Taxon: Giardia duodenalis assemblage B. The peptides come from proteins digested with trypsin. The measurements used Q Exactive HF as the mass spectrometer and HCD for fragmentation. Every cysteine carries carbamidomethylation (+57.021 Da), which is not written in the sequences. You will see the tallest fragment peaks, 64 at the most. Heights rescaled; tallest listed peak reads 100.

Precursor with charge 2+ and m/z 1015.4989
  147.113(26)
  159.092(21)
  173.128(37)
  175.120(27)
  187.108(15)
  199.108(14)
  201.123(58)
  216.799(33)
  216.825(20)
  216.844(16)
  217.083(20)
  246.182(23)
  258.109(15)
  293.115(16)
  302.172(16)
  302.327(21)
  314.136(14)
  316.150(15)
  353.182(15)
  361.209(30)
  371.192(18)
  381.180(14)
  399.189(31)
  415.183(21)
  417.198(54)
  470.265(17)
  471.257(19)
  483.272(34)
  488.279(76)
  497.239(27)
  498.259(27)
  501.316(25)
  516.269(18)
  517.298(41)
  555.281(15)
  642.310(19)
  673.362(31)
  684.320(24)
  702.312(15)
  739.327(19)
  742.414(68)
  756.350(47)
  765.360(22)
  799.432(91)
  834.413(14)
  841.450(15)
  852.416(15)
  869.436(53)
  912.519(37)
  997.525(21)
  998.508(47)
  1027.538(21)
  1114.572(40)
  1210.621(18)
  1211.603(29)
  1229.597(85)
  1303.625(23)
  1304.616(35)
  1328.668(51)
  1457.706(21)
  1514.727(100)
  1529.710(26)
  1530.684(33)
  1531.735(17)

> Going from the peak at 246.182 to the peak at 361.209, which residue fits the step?
Measured gap 115.027 versus residue mass 115.027: a match to aspartate (D).

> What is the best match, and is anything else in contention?
SLTDVGEVDSDLGPGAGVDVK
Probability: 99%

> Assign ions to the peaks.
[(147.113, "y1"), (173.128, "a2"), (201.123, "b2"), (217.083, "int. TD"), (246.182, "y2"), (302.172, "b3"), (316.150, "int. TDV"), (361.209, "y3"), (371.192, "int. GVDV"), (399.189, "b4-H2O"), (417.198, "b4"), (497.239, "int. PGAGVD"), (498.259, "b5-H2O"), (516.269, "b5"), (517.298, "y5"), (555.281, "b6-H2O"), (684.320, "b7-H2O"), (742.414, "y8"), (799.432, "y9"), (912.519, "y10"), (1027.538, "y11"), (1114.572, "y12"), (1211.603, "y13-H2O"), (1229.597, "y13"), (1328.668, "y14"), (1457.706, "y15"), (1514.727, "y16")]

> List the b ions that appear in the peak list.
b2, b3, b4 and b5.

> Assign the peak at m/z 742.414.
That peak, m/z 742.414, is y8: the last 8 residues (PGAGVDVK), charge 1+.